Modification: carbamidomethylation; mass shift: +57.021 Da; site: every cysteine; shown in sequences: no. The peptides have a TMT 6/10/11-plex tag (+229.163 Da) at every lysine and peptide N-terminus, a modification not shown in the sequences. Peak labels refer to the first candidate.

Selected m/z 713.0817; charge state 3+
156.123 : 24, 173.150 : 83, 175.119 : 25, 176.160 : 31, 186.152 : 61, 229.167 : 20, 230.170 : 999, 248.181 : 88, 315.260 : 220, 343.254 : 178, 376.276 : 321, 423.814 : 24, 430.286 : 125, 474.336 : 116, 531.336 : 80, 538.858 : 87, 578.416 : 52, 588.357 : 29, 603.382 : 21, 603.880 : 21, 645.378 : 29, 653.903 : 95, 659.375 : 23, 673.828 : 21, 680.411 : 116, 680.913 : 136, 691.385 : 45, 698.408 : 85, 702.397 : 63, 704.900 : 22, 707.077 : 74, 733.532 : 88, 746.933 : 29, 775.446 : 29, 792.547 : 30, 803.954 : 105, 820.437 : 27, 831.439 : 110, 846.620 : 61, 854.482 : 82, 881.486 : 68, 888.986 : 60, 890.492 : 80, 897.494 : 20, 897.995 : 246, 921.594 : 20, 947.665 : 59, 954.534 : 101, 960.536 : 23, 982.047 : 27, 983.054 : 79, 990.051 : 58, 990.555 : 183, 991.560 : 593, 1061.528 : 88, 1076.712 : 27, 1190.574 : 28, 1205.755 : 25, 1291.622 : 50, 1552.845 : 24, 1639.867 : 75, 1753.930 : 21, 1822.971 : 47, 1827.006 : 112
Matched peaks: [(376.276, "y1"), (733.532, "y2"), (846.620, "y3"), (423.814, "y3(2+)"), (947.665, "y4"), (474.336, "y4(2+)"), (1076.712, "y5"), (538.858, "y5(2+)"), (1205.755, "y6"), (603.382, "y6(2+)"), (653.903, "y7(2+)"), (746.933, "y9(2+)"), (775.446, "y10(2+)"), (803.954, "y11(2+)"), (854.482, "y12(2+)"), (897.995, "y13(2+)"), (343.254, "b1"), (430.286, "b2"), (531.336, "b3"), (588.357, "b4"), (645.378, "b5"), (702.397, "b6"), (831.439, "b7"), (1061.528, "b9"), (1190.574, "b10"), (1291.622, "b11"), (881.486, "b13(2+)"), (888.986, "y13-H2O(2+)"), (315.260, "a1"), (707.077, "p-H2O(3+)"), (230.170, "intact tag"), (603.880, "y6(2+) M+1")]
Interpretation: ISTGGGETEETLKK, confident, 99%
Chemical formula: C84[13C]12H164N19[15N]3O31
Calculated monoisotopic mass: 2136.2246 Da
Matched intensity: 61%
Backbone bonds with an ion: 13 of 13
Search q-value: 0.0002
Source protein: Periostin (POSTN, Q15063)
Species: Homo sapiens
Precursor neutral mass: 2136.223 Da

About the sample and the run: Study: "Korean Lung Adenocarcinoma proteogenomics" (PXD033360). The specimen is from Homo sapiens. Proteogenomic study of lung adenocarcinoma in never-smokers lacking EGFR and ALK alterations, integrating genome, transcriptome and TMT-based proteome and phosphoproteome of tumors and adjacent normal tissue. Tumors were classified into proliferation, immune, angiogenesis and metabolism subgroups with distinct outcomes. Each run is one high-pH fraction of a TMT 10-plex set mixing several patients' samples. Sample details: material: lung tissue; clinical group: never-smoker lung adenocarcinoma without EGFR or ALK alteration; extract: tryptic peptides, high-pH reversed-phase fraction, global proteome; fraction: 19. The enzyme used for digestion was trypsin. Instrument = Q Exactive; fragmentation = HCD.